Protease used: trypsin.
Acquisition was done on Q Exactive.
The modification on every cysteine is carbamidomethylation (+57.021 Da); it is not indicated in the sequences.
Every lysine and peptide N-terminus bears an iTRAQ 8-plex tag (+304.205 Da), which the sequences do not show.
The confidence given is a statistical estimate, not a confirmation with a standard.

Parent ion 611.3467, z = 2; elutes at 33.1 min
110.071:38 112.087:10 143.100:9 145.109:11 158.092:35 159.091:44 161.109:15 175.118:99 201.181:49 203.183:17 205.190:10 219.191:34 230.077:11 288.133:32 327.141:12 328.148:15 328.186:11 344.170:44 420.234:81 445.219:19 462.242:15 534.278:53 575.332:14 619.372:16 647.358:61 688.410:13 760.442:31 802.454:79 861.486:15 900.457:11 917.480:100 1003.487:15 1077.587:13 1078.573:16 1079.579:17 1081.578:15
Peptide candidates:
* DNLITWR: very strong, 99%
Mods: only the fixed ones; Elemental formula: C48[13C]7H88N15[15N]O15; Calculated monoisotopic mass: 1220.6820 Da; Bonds covered: 6 of 6; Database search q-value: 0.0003; Species: Ctenopharyngodon idella; Measured neutral mass: 1220.679 Da
Marked peaks: [(175.118, "y1"), (420.234, "b1"), (802.454, "y6"), (647.358, "b3"), (534.278, "b2"), (159.091, "immonium W"), (344.170, "y2-NH3"), (158.092, "y1-NH3"), (288.133, "internal TW"), (760.442, "b4"), (445.219, "y3-NH3"), (619.372, "a3"), (462.242, "y3"), (861.486, "b5"), (575.332, "y4"), (688.410, "y5"), (112.087, "immonium R-NH3")]